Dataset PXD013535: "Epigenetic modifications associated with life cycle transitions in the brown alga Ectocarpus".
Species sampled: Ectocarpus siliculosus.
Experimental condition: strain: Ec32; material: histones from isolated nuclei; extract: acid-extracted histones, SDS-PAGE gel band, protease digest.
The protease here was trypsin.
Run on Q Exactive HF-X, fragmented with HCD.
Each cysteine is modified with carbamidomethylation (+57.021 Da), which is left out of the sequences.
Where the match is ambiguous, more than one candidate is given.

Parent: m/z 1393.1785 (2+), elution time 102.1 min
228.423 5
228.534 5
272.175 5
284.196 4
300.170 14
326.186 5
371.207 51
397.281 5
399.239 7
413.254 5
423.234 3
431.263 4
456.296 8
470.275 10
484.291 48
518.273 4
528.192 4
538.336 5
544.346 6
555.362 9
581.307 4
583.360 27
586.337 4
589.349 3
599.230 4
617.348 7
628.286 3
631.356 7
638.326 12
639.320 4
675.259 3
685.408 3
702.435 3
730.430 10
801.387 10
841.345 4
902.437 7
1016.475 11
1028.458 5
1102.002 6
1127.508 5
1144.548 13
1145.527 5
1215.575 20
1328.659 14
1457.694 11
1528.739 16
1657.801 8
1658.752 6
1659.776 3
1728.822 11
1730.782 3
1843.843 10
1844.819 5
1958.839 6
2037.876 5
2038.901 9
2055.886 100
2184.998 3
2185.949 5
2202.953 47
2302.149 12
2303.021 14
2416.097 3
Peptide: ALWLVFPDDAEAELAQNTYGGTTFR
Chance of being right: 99%
Elemental formula: C127H185N31O40 | Mass error: +1.1 ppm | Protein: DUF1995 domain-containing protein (Esi_0088_0071, D7G8C6) | Residues: 143-167
Annotation: b3 (371.207) | b4 (484.291) | b5 (583.360) | y11 (1215.575) | y14 (1528.739) | b12 (1328.659) | LW internal (300.170) | y10 (1144.548) | y6 (638.326) | y16 (1728.822) | b13 (1457.694) | y9 (1016.475) | b6 (730.430) | y17 (1843.843) | y7 (801.387) | a5 (555.362) | y19-17 (2038.901) | a4 (456.296) | y15 (1657.801) | y8 (902.437) | WLV internal (399.239) | y20^2 (1102.002) | y20-17 (2185.949) | LWL internal (413.254) | LW-28 internal (272.175) | y10-17 (1127.508) | y19^2 (1028.458) | PDDAE internal (528.192) | PDDAEA internal (599.230) | y5 (581.307) | a6 (702.435) | y3 (423.234) | y20-18 (2184.998)